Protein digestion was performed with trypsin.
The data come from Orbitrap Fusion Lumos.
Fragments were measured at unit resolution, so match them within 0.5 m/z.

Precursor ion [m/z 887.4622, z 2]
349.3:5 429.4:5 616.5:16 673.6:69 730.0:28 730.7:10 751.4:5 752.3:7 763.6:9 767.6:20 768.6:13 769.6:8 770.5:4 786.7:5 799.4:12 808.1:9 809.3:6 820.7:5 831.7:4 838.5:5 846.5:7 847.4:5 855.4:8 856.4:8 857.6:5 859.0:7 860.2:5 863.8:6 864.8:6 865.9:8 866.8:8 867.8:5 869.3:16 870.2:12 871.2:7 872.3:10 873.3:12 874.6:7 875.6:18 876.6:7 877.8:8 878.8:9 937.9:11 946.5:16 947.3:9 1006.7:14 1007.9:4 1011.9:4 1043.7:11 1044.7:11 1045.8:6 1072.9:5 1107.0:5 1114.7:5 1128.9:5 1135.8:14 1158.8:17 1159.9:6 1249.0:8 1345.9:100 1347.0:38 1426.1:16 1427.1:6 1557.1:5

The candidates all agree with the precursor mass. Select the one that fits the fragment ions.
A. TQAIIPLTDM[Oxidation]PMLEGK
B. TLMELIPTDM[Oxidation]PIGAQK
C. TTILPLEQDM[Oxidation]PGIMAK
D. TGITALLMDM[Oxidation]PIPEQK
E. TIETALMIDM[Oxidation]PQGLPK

C = TTILPLEQDM[Oxidation]PGIMAK.

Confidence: very strong, 99%
Peak annotations:
  349.3 y3
  616.5 y6
  763.6 y7
  1006.7 y9
  1135.8 y10
  1249.0 y11
  1345.9 y12
  673.6 y12²⁺
  730.0 y13²⁺
  786.7 y14²⁺
  429.4 b4
  1011.9 b9
  1158.8 b10
  1426.1 b13
  1557.1 b14
  1007.9 y9+i
  1159.9 b10+i
  1347.0 y12+i
  1427.1 b13+i